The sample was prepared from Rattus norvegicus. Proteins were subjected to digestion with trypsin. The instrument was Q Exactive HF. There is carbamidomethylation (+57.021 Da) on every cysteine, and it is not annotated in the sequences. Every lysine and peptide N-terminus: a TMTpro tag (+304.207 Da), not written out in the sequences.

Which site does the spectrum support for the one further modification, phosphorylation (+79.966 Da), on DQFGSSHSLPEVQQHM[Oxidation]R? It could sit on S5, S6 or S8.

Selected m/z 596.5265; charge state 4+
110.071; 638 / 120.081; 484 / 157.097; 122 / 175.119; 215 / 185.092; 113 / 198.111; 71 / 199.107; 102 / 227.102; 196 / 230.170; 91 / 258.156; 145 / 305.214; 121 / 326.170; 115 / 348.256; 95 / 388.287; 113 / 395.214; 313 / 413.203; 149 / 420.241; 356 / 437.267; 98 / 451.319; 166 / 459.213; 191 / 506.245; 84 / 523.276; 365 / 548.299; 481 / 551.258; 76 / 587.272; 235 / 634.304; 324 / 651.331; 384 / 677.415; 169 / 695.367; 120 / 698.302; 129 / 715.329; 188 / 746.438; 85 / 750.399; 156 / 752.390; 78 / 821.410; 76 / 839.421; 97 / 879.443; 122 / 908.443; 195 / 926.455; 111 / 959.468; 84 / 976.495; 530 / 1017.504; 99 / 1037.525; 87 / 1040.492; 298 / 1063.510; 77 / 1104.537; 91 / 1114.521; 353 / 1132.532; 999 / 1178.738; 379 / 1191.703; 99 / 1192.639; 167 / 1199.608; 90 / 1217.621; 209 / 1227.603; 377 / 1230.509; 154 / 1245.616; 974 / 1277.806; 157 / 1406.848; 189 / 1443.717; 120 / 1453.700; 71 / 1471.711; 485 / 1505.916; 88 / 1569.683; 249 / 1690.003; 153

The location is S8: DQFGSSHS[Phospho]LPEVQQHM[Oxidation]R. Evidence: b6 at 926.455 and b7 at 1063.510. Fits S8. Does not fit S6. With the modification on S8 there is a fit to b5 at 839.421, b6 at 926.455 and b7 at 1063.510; with it on S5 there is not.

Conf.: 90%
Also possible: DQFGSS[Phospho]HSLPEVQQHM[Oxidation]R, 10%
Fragment annotation under the best match:
| m/z | ion |
|---|---|
| 1132.532 | b8-H3PO4 |
| 1245.616 | b9-H3PO4 |
| 110.071 | Imm-H |
| 976.495 | y8-CH4SO |
| 1471.711 | b11-H3PO4 |
| 120.081 | Imm-F |
| 548.299 | b2 |
| 651.331 | y5-CH4SO |
| 523.276 | y4-CH4SO |
| 420.241 | b1 |
| 395.214 | y3-CH4SO |
| 1040.492 | y8 |
| 1569.683 | b11 |
| 587.272 | y4 |
| 175.119 | y1 |
| 227.102 | PE internal |
| 908.443 | b6-H2O |
| 459.213 | y3 |
| 715.329 | y5 |
| 750.399 | y6-CH4SO |
| 1230.509 | b8 |
| 258.156 | y2-CH4SO |
| 698.302 | y5-NH3 |
| 879.443 | y7-CH4SO |
| 305.214 | whole tag |
| 695.367 | b3 |
| 326.170 | PEV internal |
| 926.455 | b6 |
| 199.107 | PE-CO internal |
| 839.421 | b5 |
| 752.390 | b4 |
| 1063.510 | b7 |
| 821.410 | b5-H2O |